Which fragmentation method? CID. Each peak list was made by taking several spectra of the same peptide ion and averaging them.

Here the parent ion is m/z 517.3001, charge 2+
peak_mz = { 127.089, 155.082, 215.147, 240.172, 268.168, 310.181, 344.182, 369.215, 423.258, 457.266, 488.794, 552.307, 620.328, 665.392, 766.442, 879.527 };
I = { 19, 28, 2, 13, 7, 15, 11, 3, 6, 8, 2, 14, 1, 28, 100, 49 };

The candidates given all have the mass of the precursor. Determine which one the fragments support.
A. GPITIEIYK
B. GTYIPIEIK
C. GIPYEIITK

Best fit: A

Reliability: 0.99
Marked peaks:
- 310.18: y2
- 423.26: y3
- 552.31: y4
- 665.39: y5
- 766.44: y6
- 879.53: y7
- 488.79: y8 2+
- 155.08: b2
- 268.17: b3
- 369.22: b4
- 127.09: a2
- 240.17: a3
- 344.18: internal TIE
- 457.27: internal ITIE